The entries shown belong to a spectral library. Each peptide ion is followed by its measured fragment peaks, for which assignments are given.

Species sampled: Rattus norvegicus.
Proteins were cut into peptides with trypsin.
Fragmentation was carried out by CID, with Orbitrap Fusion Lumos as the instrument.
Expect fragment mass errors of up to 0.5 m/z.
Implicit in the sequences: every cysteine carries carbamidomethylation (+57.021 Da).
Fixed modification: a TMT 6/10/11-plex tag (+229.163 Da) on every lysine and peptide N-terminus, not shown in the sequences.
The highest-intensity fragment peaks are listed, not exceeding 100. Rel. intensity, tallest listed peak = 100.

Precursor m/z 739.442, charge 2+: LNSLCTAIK
```
230.19 ... 21.0%
315.18 ... 8.1% a1
343.29 ... 16.6% b1
376.27 ... 54.2% y1
411.82 ... 8.4%
457.24 ... 15.9% b2
473.40 ... 6.7%
474.31 ... 4.9%
489.41 ... 23.5% y2
516.31 ... 6.5% a3
544.26 ... 17.9% b3
560.28 ... 26.0% y3
579.40 ... 5.5%
606.02 ... 5.3%
607.12 ... 10.7%
629.36 ... 7.2%
639.42 ... 9.3% b4-18
657.32 ... 36.5% b4
660.52 ... 11.1%
661.40 ... 22.0% y4
662.29 ... 5.8% y4 13C
675.62 ... 9.2%
680.71 ... 16.1%
684.81 ... 8.2%
693.92 ... 13.8%
704.34 ... 7.0%
707.44 ... 11.1%
710.46 ... 23.2%
711.38 ... 9.2%
716.56 ... 14.5%
717.54 ... 28.1%
718.47 ... 22.5%
721.06 ... 17.5%
721.82 ... 5.4%
722.74 ... 5.2%
723.63 ... 16.2%
724.32 ... 7.1%
725.05 ... 6.7%
726.97 ... 12.7%
728.18 ... 9.6%
730.70 ... 100.0% parent-18^2
732.02 ... 14.7%
732.93 ... 9.1%
750.06 ... 5.1%
760.94 ... 10.8%
762.21 ... 4.7%
766.05 ... 5.2%
767.40 ... 4.8%
789.49 ... 22.7%
796.48 ... 5.1%
798.43 ... 8.0%
804.45 ... 5.9% y5-17
812.66 ... 21.3%
813.34 ... 8.8%
814.38 ... 4.9%
817.48 ... 15.3% b5
819.93 ... 6.0%
821.46 ... 41.3% y5
822.69 ... 7.5%
826.43 ... 6.8%
827.45 ... 7.0%
830.07 ... 7.1%
833.47 ... 4.9%
841.00 ... 14.2%
855.68 ... 7.2%
856.49 ... 5.1%
859.22 ... 5.4%
866.27 ... 23.9%
881.69 ... 5.9%
885.43 ... 21.8%
898.90 ... 5.3%
901.46 ... 5.2% b6-17
903.14 ... 26.4%
918.48 ... 17.0% b6
920.53 ... 4.8%
931.02 ... 7.0%
933.28 ... 21.0%
934.50 ... 29.4% y6
935.85 ... 8.1%
938.08 ... 7.6%
944.06 ... 5.6%
961.54 ... 5.7% a7
963.82 ... 5.2%
971.51 ... 6.9% b7-18
989.53 ... 40.9% b7
1003.57 ... 5.1% y7-18
1004.73 ... 6.1%
1021.59 ... 26.0% y7
1029.85 ... 7.1%
1102.61 ... 45.6% b8
1103.50 ... 5.0% b8 13C
1120.70 ... 5.0%
1135.64 ... 58.9% y8
1248.71 ... 22.6%
1249.77 ... 5.3%
1302.77 ... 8.4%
1319.80 ... 99.3%
1320.79 ... 30.4%
1321.80 ... 14.9%
1323.78 ... 8.8%
```
Match confidence: 99%

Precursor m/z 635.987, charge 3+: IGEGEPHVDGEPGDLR
```
207.15 ... 1.3%
230.18 ... 2.9%
235.15 ... 6.2%
270.19 ... 1.5%
271.18 ... 2.0%
288.20 ... 40.3% y2
289.21 ... 6.5%
317.13 ... 2.2%
335.13 ... 1.6%
376.26 ... 2.3%
414.26 ... 1.3%
432.21 ... 23.4%
433.06 ... 1.7%
449.23 ... 3.4%
450.26 ... 11.2%
461.42 ... 10.1%
475.23 ... 22.6% b7^2
475.84 ... 12.0%
504.61 ... 5.5%
505.27 ... 5.1%
510.99 ... 3.5%
513.69 ... 1.7%
514.40 ... 2.0%
521.31 ... 2.0%
524.95 ... 14.6% b8^2
529.28 ... 7.2% b3
535.33 ... 1.4%
536.34 ... 5.9%
538.34 ... 2.2%
545.98 ... 1.3%
547.84 ... 4.2% y10^2
553.03 ... 2.0%
557.26 ... 13.6% y5
558.22 ... 4.0% y5 13C
561.49 ... 8.7%
566.38 ... 3.3%
569.87 ... 1.4%
571.08 ... 2.7%
572.13 ... 1.8%
576.09 ... 1.5%
577.37 ... 1.6%
578.46 ... 1.4%
582.51 ... 16.5% b9^2
583.34 ... 2.3%
586.06 ... 2.6%
587.06 ... 4.8%
587.71 ... 2.9%
590.60 ... 1.5%
591.98 ... 1.4%
596.45 ... 97.0% y11^2
597.37 ... 7.0%
603.30 ... 1.8%
604.29 ... 2.1%
605.43 ... 1.5%
610.91 ... 6.3% b10^2
611.96 ... 1.2%
614.61 ... 1.5%
615.57 ... 2.1%
618.33 ... 6.2%
619.44 ... 5.7%
620.80 ... 1.5%
621.92 ... 1.9%
624.87 ... 2.9%
626.36 ... 1.7%
627.38 ... 7.9%
630.12 ... 5.6%
661.51 ... 3.3%
667.27 ... 1.3%
675.29 ... 22.8% b11^2
675.91 ... 24.6%
686.35 ... 1.3%
687.48 ... 2.9%
689.46 ... 3.3% y13^2
695.27 ... 1.4%
714.39 ... 2.1%
715.37 ... 66.1% b5
716.30 ... 23.2% b5 13C
717.30 ... 2.9%
743.29 ... 9.5% y7
744.31 ... 3.9% y7 13C
766.79 ... 2.6%
801.01 ... 4.5%
810.09 ... 100.0% b14^2
810.93 ... 12.0%
812.33 ... 3.8% b6
813.48 ... 1.3% b6 13C
839.06 ... 1.3%
858.36 ... 20.2% y8
859.36 ... 7.0% y8 13C
866.28 ... 1.7%
867.06 ... 1.4%
875.09 ... 1.3%
904.35 ... 7.1%
905.40 ... 4.0%
949.41 ... 3.3% b7
957.45 ... 12.7% y9
958.53 ... 6.4% y9 13C
984.38 ... 2.4%
1048.51 ... 1.5%
1049.60 ... 1.7%
```
Match confidence: 99%